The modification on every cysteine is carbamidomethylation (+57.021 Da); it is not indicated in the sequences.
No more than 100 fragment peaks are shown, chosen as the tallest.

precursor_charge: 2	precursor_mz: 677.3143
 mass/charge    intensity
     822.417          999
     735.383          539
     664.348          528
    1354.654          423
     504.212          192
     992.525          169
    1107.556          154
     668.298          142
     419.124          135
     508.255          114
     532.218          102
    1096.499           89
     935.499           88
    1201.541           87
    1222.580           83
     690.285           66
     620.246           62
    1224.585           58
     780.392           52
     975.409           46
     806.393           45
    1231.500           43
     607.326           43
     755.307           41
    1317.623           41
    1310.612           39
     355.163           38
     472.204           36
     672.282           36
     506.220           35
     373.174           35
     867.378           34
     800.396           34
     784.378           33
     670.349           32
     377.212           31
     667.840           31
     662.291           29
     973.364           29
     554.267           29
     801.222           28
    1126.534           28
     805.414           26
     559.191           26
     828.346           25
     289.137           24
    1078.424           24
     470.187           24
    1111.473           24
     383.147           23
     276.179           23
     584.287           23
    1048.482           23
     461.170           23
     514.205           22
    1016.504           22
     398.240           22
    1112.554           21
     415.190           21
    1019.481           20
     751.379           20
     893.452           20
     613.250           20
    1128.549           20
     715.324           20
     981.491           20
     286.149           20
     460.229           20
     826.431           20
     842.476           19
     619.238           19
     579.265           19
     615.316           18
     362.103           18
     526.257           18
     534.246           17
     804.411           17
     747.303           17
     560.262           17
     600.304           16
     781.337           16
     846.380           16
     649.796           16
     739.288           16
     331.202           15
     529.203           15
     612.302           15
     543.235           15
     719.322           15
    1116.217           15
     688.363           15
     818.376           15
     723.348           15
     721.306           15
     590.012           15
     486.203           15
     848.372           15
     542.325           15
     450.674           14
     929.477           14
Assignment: MDDGLSAGVMTTR, very strong
Modified residues: none
Calculated mass: 1352.6064 Da
Mass error: +5.6 ppm
Matched intensity: 55%
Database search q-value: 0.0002
Measured neutral mass: 1352.614 Da
Assignments: b3+ at 362.103; internal DGLS at 373.174; y3+ at 377.212; b4+ at 419.124; y4+ at 508.255; b5-H2O+ at 514.205; y5+ at 607.326; b6+ at 619.238; y6+ at 664.348; p-H2O++ at 668.298; b7+ at 690.285; y7+ at 735.383; b8+ at 747.303; y8-H2O+ at 804.411; a9+ at 818.376; y8+ at 822.417; b9-H2O+ at 828.346; b9+ at 846.380; y9+ at 935.499; y10+ at 992.525; y11+ at 1107.556; y12+ at 1222.580

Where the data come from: Sample: Phytophthora nicotianae. For digestion, trypsin was used. Spectra from timsTOF Pro.